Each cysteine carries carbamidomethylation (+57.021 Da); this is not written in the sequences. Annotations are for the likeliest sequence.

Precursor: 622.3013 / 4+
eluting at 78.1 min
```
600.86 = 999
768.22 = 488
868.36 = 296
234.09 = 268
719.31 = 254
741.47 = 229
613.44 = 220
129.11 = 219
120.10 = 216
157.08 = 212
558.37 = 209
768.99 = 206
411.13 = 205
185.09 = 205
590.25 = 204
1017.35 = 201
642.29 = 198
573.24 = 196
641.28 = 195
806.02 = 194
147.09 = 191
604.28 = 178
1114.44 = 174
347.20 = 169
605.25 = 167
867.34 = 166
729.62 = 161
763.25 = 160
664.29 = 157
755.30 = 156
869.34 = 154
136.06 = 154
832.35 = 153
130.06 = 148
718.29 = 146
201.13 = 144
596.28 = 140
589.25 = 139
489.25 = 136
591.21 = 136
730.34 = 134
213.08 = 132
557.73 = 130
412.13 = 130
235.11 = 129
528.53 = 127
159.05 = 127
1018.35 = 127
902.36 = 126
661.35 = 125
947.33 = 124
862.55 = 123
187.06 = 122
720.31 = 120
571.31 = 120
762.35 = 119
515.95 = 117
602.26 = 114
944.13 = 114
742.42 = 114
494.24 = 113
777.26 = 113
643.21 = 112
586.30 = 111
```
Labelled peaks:
ion	m/z
y1+ +K	147.09
y5+	664.29
y11++	661.35
y12++ +C	741.47
y13++ +E	806.02
y14++ +I	862.55
y15++ +Y	944.13
y19+++	768.22
b2+ +SP	185.09
b7+	763.25
b13++	755.30
y1-H2O+	129.11
a2+	157.08
immonium F	120.10
immonium Y	136.06
Top candidate: SPDGDKYIECTENEAIKELFK (0.99)
Modified residues: only the fixed ones
Molecular formula: C108H168N26O39S
Theoretical neutral mass: 2485.1683 Da
Precursor mass error: +3.1 ppm
Intensity explained: 26%
Cleavages seen: 9 of 20
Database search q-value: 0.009
From protein: Myotrophin (A0A913YBT8)
Protein positions: 97-117
Residues whose order the peaks leave open: S1-P2, D3-K6, T11-N13, E14-I16, K17-F20

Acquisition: The sample material stems from Exaiptasia diaphana. Recorded for this sample: material: host tissue fraction (symbionts removed). Protein digestion was performed with trypsin. Which instrument and fragmentation? Orbitrap Fusion Lumos and HCD. Fragment masses are of low resolution, good to about 0.5 m/z.